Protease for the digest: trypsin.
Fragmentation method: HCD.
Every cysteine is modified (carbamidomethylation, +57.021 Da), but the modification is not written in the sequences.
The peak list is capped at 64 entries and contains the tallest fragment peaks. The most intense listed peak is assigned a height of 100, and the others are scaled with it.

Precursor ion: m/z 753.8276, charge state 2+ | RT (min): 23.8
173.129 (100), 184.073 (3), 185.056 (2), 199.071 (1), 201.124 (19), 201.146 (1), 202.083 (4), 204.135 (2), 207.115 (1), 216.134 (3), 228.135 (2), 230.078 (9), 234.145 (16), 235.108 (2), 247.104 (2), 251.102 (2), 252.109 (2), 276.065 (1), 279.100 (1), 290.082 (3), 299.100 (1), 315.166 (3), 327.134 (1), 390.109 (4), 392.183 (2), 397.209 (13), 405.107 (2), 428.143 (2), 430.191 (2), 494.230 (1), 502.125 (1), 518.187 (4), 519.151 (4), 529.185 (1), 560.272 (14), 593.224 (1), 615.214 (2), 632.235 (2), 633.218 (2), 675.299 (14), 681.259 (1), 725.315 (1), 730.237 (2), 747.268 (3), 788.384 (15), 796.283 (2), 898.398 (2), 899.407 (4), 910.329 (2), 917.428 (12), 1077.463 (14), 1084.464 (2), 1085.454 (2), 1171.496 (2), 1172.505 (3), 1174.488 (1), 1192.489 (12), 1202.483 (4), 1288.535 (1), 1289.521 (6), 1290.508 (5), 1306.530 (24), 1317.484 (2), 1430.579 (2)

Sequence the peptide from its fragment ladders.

Precursor at m/z 753.8276 and 2+, hence neutral mass 1505.641 Da.

For the y series, read from the C-terminus and start from water plus a proton (19.018):
y2 234.145: +215.127 = a gap that could be K + S
y3 397.209: +163.064 = Y
y4 560.272: +163.063 = Y
y5 675.299: +115.027 = D
y6 788.384: +113.085 = L/I
y7 917.428: +129.044 = E
y8 1077.463: +160.035 = C(+57.02)
y9 1192.489: +115.026 = D
y10 1306.530: +114.041 = N
MH+ - last y ion: 200.12 = a gap that could be L/I + S, or T + V

b series | from N-terminus | start H+ (1.007):
b2 201.124: +200.117 = a gap that could be L/I + S, or T + V
b3 315.166: +114.042 = N
b4 430.191: +115.025 = D

That gives [gap 200.117]NDCELDYY[gap 215.127]; these steps do not settle the rest. L = Leu or Ile.

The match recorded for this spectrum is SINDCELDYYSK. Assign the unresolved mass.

200.117 Da is SI, whose residues add up to 200.116.
215.127 Da is SK, whose residues add up to 215.127.
Peptide mass: 1505.634 Da (calculated).

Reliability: 0.99
Ions assigned: y2 = 234.145, y3 = 397.209, y4 = 560.272, y5 = 675.299, y6 = 788.384, y7 = 917.428, y8 = 1077.463, y9 = 1192.489, y10 = 1306.530, b2 = 201.124, b3 = 315.166, b4 = 430.191, y2-H2O = 216.134, a2 = 173.129, internal ND-CO = 202.083, internal IN = 228.135, internal ND = 230.078, internal YS = 251.102, internal DC = 276.065, internal DY = 279.100, internal CE = 290.082, internal YY = 327.134, internal NDC = 390.109, internal LDY = 392.183, internal DCE = 405.107, internal NDCE = 519.151